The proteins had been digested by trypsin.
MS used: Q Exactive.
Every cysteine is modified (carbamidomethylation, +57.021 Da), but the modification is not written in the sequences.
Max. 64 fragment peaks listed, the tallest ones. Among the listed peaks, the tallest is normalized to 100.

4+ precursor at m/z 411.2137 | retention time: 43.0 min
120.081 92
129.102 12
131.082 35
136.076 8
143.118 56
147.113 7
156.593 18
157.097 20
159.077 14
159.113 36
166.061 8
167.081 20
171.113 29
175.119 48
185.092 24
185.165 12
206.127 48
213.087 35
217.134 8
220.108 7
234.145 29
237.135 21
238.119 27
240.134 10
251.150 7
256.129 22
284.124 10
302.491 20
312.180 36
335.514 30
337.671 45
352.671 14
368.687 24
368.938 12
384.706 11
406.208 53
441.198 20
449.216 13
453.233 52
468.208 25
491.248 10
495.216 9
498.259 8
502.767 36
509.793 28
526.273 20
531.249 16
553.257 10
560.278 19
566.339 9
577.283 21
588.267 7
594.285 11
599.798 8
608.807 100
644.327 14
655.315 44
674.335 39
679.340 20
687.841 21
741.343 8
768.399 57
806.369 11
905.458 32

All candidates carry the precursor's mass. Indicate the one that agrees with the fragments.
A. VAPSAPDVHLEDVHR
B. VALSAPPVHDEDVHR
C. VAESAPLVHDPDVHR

Selected: A, VAPSAPDVHLEDVHR.

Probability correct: 99%
Ion assignments: y10²⁺ = 608.81; y6 = 768.40; a2 = 143.12; y10³⁺ = 406.21; y7²⁺ = 453.23; y1 = 175.12; y3²⁺ = 206.13; y5 = 655.32; y2 = 312.18; y8²⁺ = 502.77; SA-CO internal = 131.08; PD internal = 213.09; y7 = 905.46; y8³⁺ = 335.51; b2 = 171.11; APS-H2O internal = 238.12; PSAPD internal = 468.21; y13⁴⁺ = 368.69; PS internal = 185.09; APS internal = 256.13; VH internal = 237.14; y12²⁺ = 687.84; PS-H2O internal = 167.08; PS-CO internal = 157.10; y4 = 526.27; y7³⁺ = 302.49; y9²⁺ = 560.28; y2²⁺ = 156.59; y11²⁺ = 644.33; SA internal = 159.08; PDVH internal = 449.22; y13⁴⁺ 13C = 368.94; y6²⁺ = 384.71; y13³⁺ = 491.25; APD internal = 284.12; HLED internal = 495.22; y10-H2O²⁺ = 599.80; HL internal = 251.15